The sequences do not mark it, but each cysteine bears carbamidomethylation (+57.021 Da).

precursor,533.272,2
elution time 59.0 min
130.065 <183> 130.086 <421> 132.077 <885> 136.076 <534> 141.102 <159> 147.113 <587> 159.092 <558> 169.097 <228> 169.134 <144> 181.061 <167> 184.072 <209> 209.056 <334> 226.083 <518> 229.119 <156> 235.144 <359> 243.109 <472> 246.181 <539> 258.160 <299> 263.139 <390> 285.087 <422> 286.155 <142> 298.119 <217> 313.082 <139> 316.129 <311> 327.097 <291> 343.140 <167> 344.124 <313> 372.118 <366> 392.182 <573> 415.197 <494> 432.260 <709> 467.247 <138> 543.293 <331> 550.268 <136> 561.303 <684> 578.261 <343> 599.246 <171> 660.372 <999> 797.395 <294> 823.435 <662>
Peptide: NQYVEWVK
Reliability: very strong
Theoretical neutral mass: 1064.5291 Da
Protein's organism: Cajanus cajan
Neutral mass: 1064.529 Da
Marked peaks:
* 660.372 = y(5)
* 432.260 = y(3)
* 561.303 = y(4)
* 823.435 = y(6)
* 147.113 = y(1)
* 392.182 = internal-YVE
* 159.092 = immonium W
* 246.181 = y(2)
* 136.076 = immonium Y
* 226.083 = b(2)-17
* 415.197 = internal-VEW
* 243.109 = b(2)
* 130.086 = y(1)-17
* 263.139 = internal-YV
* 235.144 = internal-YV-28
* 578.261 = internal-YVEW
* 543.293 = y(4)-18
* 316.129 = internal-EW
* 258.160 = internal-WV-28
* 298.119 = internal-EW-18
* 229.119 = internal-VE
* 286.155 = internal-WV
* 467.247 = y(7)-18^2+

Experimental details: Sample origin: Cajanus cajan. Sample details: material: leaf. Proteolytic enzyme: trypsin. The instrument used was Q Exactive HF.